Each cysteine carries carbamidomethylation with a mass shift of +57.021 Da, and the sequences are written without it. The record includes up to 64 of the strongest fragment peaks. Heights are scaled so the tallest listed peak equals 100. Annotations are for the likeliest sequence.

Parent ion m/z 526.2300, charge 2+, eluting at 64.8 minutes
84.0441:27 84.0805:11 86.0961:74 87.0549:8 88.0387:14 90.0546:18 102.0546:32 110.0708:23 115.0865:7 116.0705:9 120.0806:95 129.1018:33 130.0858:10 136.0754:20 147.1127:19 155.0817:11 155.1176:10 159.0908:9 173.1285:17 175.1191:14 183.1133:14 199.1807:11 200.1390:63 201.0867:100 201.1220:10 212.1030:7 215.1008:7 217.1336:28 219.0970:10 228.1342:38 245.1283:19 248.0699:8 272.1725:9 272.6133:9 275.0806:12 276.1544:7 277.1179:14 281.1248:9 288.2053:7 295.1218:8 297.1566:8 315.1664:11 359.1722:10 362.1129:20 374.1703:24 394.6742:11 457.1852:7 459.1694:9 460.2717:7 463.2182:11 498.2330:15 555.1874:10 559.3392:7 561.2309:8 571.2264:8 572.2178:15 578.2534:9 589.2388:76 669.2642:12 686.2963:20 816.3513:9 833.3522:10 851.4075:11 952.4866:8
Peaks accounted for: imm(E-H2O) at 84.0441 | imm(L/I) at 86.0961 | a1 at 87.0549 | y1 at 90.0546 | imm(E) at 102.0546 | imm(F) at 120.0806 | int. LS-CO at 173.1285 | int. LS-H2O at 183.1133 | a2 at 200.1390 | y2-H2O at 201.0867 | int. LS at 201.1220 | int. NP at 212.1030 | int. PF-CO at 217.1336 | y2 at 219.0970 | b2 at 228.1342 | int. PF at 245.1283 | int. SC at 248.0699 | int. CN at 275.0806 | int. FE at 277.1179 | b3-H2O at 297.1566 | b3 at 315.1664 | int. NPF at 359.1722 | int. SCN at 362.1129 | int. PFE at 374.1703 | b4-H2O at 457.1852 | y4 at 463.2182 | b5-H2O at 571.2264 | b5-NH3 at 572.2178 | b5 at 589.2388 | b6-NH3 at 669.2642 | b6 at 686.2963 | b7 at 833.3522
Putative IDs:
1) NLSCNPFEA, 99%
Formula: C44H66N12O16S
Theoretical neutral mass: 1050.4440 Da
Bonds covered: 6 of 8
Source protein: Uncharacterized protein (TGME49_312420, S8EY22)
Organism: Toxoplasma gondii
Stretches of unproven order: N1-L2, C4-N5

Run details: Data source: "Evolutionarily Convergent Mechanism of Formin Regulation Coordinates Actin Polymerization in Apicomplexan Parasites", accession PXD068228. The sample under study is from Toxoplasma gondii ME49. Recorded for this sample: strain: ME49; extract: in-gel tryptic digest. Proteolysis: trypsin. Instrument = Orbitrap Eclipse.